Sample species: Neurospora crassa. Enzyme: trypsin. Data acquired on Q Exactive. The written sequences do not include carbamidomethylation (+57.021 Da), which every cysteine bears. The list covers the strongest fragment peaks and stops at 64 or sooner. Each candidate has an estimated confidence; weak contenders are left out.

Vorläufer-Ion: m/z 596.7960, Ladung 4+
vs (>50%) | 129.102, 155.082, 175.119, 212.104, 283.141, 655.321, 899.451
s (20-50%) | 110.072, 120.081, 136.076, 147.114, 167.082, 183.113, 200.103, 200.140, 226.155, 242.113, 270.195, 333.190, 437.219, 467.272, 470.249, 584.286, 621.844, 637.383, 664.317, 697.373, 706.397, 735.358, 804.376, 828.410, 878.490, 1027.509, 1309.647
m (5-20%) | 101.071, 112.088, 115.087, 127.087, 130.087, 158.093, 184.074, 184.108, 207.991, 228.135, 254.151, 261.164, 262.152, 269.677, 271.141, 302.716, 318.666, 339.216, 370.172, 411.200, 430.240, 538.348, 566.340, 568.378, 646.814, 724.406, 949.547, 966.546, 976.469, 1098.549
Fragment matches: 175.119 -> y1 +R, 262.152 -> y2 +S, 333.190 -> y3 +A, 470.249 -> y4 +H, 584.286 -> y5 +N, 697.373 -> y6 +L, 828.410 -> y7 +M, 899.451 -> y8 +A, 1027.509 -> y9 +Q, 1098.549 -> y10 +A, 1309.647 -> y12 +PN, 655.321 -> y12^2, 437.219 -> y12^3, 270.195 -> b2 +RL, 664.317 -> b5 +S(+79.97)QV, 735.358 -> b6 +A, 976.469 -> b9 +SPG, 158.093 -> y1-NH3, 646.814 -> y12-NH3^2, 127.087 -> b2-NH3^2, 339.216 -> b3-H3PO4, 467.272 -> b4-H3PO4, 566.340 -> b5-H3PO4, 637.383 -> b6-H3PO4, 724.406 -> b7-H3PO4, 804.376 -> b7-H2O, 878.490 -> b9-H3PO4, 155.082 -> internal PG, 184.108 -> internal PN-CO, 200.103 -> internal AQ, 200.140 -> internal QV-CO, 212.104 -> internal PN, 228.135 -> internal QV, 242.113 -> internal SPG, 254.151 -> internal PGV, 271.141 -> internal AQA, 283.141 -> internal PNA, 411.200 -> internal PNAQ, 101.071 -> immonium Q, 110.072 -> immonium H, 112.088 -> immonium R-NH3
Putative IDs:
  RLS(+79.97)QVASPGVPNAQAMLNHASR (prob. 99%)
Formula: C96H163N34O33PS; Calculated mass: 2383.1580 Da; Backbone bonds with an ion: 15 of 21; Order not fixed by the main ion series: R1-L2, S3-V5, S7-G9, P11-N12